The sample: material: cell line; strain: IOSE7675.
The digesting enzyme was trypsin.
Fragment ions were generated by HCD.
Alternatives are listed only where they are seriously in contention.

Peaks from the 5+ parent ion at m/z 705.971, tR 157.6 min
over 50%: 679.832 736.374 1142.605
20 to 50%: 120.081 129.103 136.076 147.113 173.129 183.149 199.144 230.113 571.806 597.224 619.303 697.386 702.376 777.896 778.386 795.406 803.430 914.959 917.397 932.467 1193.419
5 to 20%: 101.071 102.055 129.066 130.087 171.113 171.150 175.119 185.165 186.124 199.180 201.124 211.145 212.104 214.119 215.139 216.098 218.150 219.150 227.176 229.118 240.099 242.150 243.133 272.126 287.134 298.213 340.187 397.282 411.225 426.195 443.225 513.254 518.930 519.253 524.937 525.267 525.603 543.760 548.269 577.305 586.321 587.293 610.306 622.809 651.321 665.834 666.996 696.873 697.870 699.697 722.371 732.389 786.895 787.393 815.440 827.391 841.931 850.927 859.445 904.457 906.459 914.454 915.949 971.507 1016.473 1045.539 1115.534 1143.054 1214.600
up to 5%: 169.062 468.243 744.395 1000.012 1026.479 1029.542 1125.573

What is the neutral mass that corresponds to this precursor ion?
3524.819 Da. Working: subtract the proton mass 1.00728 from the m/z, then multiply by 5.

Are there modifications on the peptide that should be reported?
No modification to report.

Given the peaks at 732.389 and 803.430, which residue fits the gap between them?
Observed 71.041, residue mass 71.037, matched to alanine (A).

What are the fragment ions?
101.07 imm Q, 102.06 imm E, 129.07 int. AG, 129.10 y1-H2O, 130.09 y1-NH3, 147.11 y1, 171.11 int. GI, 183.15 int. PL-CO, 186.12 int. NV-CO, 211.15 int. PL, 212.10 int. TQ-H2O, 214.12 int. NV, 215.14 int. IT, 216.10 int. TN, 230.11 int. TQ, 242.15 int. QI, 243.13 int. LE, 287.13 int. ATN, 340.19 int. PLE, 411.23 int. PLEA, 524.94 b15^3+, 571.81 y10^2+, 587.29 b10^2+, 610.31 b17^3+, 619.30 y5, 622.81 b11^2+, 651.32 b12^2+, 679.83 b13^2+, 732.39 y6, 736.37 b14^2+, 777.90 b15-H2O^2+, 778.39 b15-NH3^2+, 786.90 b15^2+, 787.39 b15^2+ 13C, 795.41 b23^3+, 803.43 y7, 841.93 b16-H2O^2+, 850.93 b16^2+, 914.45 y8-H2O, 914.96 b17^2+, 932.47 y8, 971.51 b18^2+, 1000.01 b19^2+, 1045.54 y9, 1125.57 y10-NH3, 1142.61 y10

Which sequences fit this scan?
LRHTHVQDGEAGGITQQIGATNVPLEAINEQTK
ID confidence: 99%
Next best: none